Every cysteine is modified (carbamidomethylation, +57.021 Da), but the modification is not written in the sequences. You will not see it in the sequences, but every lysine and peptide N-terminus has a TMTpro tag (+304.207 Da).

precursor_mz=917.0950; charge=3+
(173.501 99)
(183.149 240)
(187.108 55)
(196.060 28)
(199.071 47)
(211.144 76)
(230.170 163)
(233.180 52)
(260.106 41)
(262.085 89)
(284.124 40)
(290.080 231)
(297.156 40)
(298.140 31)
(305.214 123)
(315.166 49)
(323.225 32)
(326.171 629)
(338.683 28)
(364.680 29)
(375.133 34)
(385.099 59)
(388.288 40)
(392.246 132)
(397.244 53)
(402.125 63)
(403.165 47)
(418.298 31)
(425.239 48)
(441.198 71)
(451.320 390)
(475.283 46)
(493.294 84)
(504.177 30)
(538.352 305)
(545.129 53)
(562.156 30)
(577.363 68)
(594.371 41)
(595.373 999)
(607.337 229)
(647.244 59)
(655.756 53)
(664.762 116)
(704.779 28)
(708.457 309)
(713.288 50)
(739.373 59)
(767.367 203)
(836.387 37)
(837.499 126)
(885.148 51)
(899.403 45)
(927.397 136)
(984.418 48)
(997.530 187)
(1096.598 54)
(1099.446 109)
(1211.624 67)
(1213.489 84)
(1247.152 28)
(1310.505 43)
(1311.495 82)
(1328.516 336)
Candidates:
#1 STNCCGDNDPIDVCEIGSK (near certain, 99%)
Chemical formula: C98[13C]14H183N27[15N]4O42S3; Calculated monoisotopic mass: 2748.2650 Da; Mass error: -0.7 ppm; Intensity explained: 80%; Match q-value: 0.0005; Protein match: inorganic diphosphatase (Ppa2, D4A830); Residues: 153-171; Organism: Rattus norvegicus; Precursor neutral mass: 2748.263 Da; Order not shown by the fragments: P10-I11
Ion assignments:
internal PI-CO: 183.15
internal PI: 211.14
internal VC: 260.11
internal CE-CO: 262.09
internal CE: 290.08
tag ion: 305.21
internal DPI: 326.17
internal DVC: 375.13
b1: 392.25
internal GDND: 402.13
internal CEI: 403.17
internal PIDV: 425.24
internal DPID: 441.20
y1: 451.32
b2-H2O: 475.28
b2: 493.29
internal DVCE: 504.18
y2: 538.35
y3-H2O: 577.36
y3: 595.37
b3: 607.34
y4: 708.46
a4: 739.37
b4: 767.37
y5: 837.50
a5: 899.40
b5: 927.40
b6: 984.42
y6: 997.53
y7: 1096.60
b7: 1099.45
y8: 1211.62
b8: 1213.49
b9-H2O: 1310.51
b9-NH3: 1311.50
b9: 1328.52

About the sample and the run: Organism: Rattus norvegicus. Sample details: material: whole brain. Digestion protease: trypsin. Data were collected with HCD fragmentation on Orbitrap Fusion.